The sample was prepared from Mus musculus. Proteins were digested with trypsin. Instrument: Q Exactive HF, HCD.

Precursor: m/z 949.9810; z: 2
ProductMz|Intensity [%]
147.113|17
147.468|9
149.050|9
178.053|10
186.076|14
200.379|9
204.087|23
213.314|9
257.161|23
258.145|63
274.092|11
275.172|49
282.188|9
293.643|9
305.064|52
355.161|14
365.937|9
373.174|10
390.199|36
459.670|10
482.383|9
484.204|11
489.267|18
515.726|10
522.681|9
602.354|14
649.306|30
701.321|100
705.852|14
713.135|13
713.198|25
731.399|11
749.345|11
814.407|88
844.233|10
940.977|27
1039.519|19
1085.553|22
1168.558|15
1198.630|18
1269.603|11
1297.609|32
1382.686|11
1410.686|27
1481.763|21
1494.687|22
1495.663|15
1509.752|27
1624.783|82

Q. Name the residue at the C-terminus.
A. Residue: lysine (K).

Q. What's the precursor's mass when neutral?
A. Applying (m/z − 1.00728) × 2 yields 1897.947 Da.

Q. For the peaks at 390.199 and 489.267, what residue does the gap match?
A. Delta = 99.068; match: valine (V) (residue mass 99.068).

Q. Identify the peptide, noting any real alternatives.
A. RSPSASDLPQEELVDQK
Confidence in the match: very high

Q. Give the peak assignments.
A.
y1: 147.113
y2-H2O: 257.161
y2-NH3: 258.145
y2: 275.172
int(PQE): 355.161
y3-NH3: 373.174
y3: 390.199
int(PQEE): 484.204
y4: 489.267
y5: 602.354
b12++: 649.306
b7: 701.321
b13++: 705.852
y6: 731.399
b8: 814.407
parent-H2O++: 940.977
b10: 1039.519
y9: 1085.553
b11: 1168.558
y10: 1198.630
a12: 1269.603
b12: 1297.609
y12-H2O: 1382.686
b13: 1410.686
a14: 1481.763
b14: 1509.752
b15: 1624.783

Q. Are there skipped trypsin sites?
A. Total missed: 1 (after R1).